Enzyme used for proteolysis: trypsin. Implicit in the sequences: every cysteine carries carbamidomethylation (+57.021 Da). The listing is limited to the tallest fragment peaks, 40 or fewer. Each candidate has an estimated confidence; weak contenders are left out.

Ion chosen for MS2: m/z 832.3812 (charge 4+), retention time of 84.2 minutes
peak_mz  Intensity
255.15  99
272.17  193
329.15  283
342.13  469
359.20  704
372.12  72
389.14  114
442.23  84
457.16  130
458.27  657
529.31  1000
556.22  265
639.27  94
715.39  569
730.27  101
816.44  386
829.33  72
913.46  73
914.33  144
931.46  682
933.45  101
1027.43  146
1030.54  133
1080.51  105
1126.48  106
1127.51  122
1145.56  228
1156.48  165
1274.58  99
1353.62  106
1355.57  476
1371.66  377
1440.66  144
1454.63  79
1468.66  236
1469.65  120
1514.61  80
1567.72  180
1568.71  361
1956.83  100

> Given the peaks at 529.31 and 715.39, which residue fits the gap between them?
The observed gap, 186.08, agrees with the residue mass of tryptophan (W), 186.08.

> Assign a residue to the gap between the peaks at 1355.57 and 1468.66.
Observed difference: 113.09. Matching residue: leucine or isoleucine (L/I). Residue mass: 113.08.

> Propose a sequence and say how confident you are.
- AQEIPHEGAFCDLVWSDPEDVDTWAVSPR [near certain]

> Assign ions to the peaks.
y2 272.17, y3 359.20, y4 458.27, y5 529.31, y6 715.39, y7 816.44, y8 931.46, y9 1030.54, y10 1145.56, y12 1371.66, b3 329.15, b4 442.23, b10 1080.51, b12 1355.57, b13 1468.66, b14 1567.72, y2-NH3 255.15, y8-H2O 913.46, y13-NH3 1469.65, a13 1440.66, internal DPE 342.13, internal WSD 389.14, internal DPED 457.16, internal PEDVD 556.22

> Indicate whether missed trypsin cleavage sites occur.
No, none.

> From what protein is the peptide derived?
Serine/threonine-protein phosphatase (SMACR_08534, A0A8S8ZI02), residues 261 to 289.